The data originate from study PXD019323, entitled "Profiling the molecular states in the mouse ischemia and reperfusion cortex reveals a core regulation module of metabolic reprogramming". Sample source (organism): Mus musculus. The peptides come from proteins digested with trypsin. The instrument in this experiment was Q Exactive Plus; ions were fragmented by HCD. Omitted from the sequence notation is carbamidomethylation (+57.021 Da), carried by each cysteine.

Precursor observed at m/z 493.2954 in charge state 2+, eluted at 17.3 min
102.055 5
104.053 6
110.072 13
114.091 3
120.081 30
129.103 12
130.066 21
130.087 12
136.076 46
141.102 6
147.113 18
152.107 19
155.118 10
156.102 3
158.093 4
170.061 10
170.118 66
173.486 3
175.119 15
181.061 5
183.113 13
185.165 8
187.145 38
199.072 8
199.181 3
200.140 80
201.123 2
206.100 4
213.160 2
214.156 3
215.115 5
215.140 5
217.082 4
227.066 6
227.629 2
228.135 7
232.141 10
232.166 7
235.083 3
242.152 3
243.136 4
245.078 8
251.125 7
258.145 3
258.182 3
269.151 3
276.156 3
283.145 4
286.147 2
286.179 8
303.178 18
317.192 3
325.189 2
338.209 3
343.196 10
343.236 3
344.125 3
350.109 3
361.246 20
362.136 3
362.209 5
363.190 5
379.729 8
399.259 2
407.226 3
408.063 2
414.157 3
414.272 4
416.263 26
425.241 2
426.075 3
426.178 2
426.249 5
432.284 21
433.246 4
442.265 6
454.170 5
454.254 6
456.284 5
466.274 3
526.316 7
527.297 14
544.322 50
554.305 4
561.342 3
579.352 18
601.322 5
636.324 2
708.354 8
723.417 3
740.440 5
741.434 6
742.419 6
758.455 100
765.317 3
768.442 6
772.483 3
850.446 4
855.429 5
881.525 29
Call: NIK(hib)QLAGR (fairly high)
Mods: hydroxyisobutyrylation on K3
Molecular formula: C42H76N14O13
Monoisotopic mass: 984.5716 Da
Error: +4.7 ppm
Matched intensity: 35%
Bond coverage: 6 of 7
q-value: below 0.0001
From protein: Spectrin beta chain, erythrocytic (Sptb, P15508)
Location: 1631-1638
Species: Mus musculus
Peak identities:
- y1, 175.119
- y2, 232.141
- y3, 303.178
- y4, 416.263
- y5, 544.322
- y6, 758.455
- y6^2, 379.729
- b2, 228.135
- b3, 442.265
- y1-NH3, 158.093
- y2-NH3, 215.115
- y5-NH3, 527.297
- y6-NH3, 741.434
- b3-NH3, 425.241
- a2, 200.140
- a3, 414.272
- LAG internal, 242.152
- IK(hib)Q internal, 456.284